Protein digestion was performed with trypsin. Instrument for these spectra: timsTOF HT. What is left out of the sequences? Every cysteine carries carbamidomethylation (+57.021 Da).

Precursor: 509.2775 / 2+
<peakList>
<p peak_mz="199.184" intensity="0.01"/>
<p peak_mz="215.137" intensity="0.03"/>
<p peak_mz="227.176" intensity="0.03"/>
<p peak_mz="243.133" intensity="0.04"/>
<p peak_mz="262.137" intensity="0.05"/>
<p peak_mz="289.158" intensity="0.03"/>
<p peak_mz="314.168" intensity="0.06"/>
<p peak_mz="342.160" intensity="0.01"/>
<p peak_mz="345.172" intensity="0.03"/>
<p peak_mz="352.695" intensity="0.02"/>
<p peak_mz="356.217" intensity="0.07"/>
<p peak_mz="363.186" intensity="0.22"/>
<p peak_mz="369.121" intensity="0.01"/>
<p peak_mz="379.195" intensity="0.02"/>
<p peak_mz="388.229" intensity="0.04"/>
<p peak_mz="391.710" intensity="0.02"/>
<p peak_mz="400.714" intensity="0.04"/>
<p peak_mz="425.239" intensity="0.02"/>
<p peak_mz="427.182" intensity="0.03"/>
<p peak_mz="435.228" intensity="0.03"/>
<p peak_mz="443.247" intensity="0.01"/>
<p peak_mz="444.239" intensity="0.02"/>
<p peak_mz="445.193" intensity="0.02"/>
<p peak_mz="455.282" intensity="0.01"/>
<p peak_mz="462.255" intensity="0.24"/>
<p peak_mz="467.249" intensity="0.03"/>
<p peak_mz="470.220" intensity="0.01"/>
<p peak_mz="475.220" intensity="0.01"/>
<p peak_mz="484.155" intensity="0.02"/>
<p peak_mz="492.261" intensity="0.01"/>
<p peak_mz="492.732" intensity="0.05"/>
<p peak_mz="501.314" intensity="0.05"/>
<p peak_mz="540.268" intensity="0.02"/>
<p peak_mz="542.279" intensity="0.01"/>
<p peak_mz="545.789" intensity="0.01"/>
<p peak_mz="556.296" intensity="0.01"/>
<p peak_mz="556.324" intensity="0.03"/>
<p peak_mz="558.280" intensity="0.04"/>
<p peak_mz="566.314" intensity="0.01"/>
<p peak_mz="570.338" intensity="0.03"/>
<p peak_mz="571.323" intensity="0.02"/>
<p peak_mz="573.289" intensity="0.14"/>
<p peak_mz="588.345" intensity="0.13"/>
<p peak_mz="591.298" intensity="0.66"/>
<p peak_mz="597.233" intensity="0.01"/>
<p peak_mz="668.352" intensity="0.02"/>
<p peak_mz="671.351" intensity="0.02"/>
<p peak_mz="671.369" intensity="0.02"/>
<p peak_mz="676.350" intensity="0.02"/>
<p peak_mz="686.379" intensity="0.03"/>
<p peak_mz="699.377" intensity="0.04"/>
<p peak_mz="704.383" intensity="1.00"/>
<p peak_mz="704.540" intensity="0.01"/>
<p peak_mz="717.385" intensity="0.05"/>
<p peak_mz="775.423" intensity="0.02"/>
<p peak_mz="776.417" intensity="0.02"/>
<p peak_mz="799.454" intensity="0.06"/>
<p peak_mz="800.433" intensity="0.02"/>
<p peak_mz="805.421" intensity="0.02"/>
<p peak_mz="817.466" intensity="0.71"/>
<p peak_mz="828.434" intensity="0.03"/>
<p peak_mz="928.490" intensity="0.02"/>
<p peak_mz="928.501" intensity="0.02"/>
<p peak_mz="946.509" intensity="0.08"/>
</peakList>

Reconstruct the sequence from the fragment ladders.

At charge 2+, a precursor m/z of 509.2775 gives a neutral mass of 1016.540 Da.

y series, C-terminal end first, starting from the mass of water plus a proton (19.018):
y2 262.137: +243.119 = a mass that would fit D + K, or G + W, or R + S
y3 363.186: +101.049 = T
y4 462.255: +99.069 = V
y5 591.298: +129.043 = E
y6 704.383: +113.085 = L/I
y7 817.466: +113.083 = L/I
y8 946.509: +129.043 = E
What remains between the final y ion and the whole peptide (MH+)? 71.04 = A

Stepping through the b ions from the N-terminus, beginning from a proton (1.007):
b ion 314.168: +313.161 = residues left unassigned
b ion 556.296: +242.128 = a mass that would fit E + L/I, or K + N

These singly charged ions give only part of the sequence: AELLEVT<243.119>. Read L as L or I.

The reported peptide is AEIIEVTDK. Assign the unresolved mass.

243.119: DK, 243.122 by calculation
Peptide mass: 1016.539 Da (calculated).

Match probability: 99%
Assigned peaks:
262.137,y2
363.186,y3
462.255,y4
591.298,y5
704.383,y6
352.695,y6++
817.466,y7
946.509,y8
314.168,b3
556.296,b5
345.172,y3-H2O
444.239,y4-H2O
573.289,y5-H2O
686.379,y6-H2O
799.454,y7-H2O
800.433,y7-NH3
928.501,y8-H2O
215.137,internal EI-CO
227.176,internal II
243.133,internal EI
356.217,internal EII
443.247,internal IEVT
445.193,internal EVTD
455.282,internal IIEV